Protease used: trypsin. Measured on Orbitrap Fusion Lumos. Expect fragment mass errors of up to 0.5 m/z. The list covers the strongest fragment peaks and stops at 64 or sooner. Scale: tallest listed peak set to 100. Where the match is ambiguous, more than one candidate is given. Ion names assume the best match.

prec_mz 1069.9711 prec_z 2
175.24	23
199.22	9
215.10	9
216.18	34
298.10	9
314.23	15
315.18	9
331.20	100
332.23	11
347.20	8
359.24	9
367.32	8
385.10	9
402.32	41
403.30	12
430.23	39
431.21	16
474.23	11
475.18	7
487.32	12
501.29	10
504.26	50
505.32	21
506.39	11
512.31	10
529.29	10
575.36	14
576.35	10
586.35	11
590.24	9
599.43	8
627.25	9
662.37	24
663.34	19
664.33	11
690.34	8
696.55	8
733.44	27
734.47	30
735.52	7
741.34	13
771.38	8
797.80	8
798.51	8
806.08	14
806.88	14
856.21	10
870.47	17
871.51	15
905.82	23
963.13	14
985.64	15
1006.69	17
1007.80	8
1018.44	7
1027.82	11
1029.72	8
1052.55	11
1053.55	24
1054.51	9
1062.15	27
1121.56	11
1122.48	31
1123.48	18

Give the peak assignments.
y1 +R at 175.24, y4 +PMT at 504.26, y5 +A at 575.36, y6 +S at 662.37, y7 +A at 733.44, y8 +H at 870.47, y10 +HN at 1121.56, y14++ at 806.08, b2 +SQ at 216.18, b3 +D at 331.20, b4 +V at 430.23, b5 +V at 529.29, b9 at 1018.44, y4-NH3 at 487.32, b2-NH3 at 199.22, b3-NH3 at 314.23, b5-NH3 at 512.31, b7-NH3 at 771.38, a4 at 402.32, a5 at 501.29, b4 iso1 at 431.21, y4 iso1 at 505.32

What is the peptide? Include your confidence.
SQDVVC(cam)VDDHNHASAPMTR
Posterior probability: 0.99

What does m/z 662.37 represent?
The annotation at m/z 662.37 is y6, which stands for the last 6 residues (SAPMTR), charge 1+.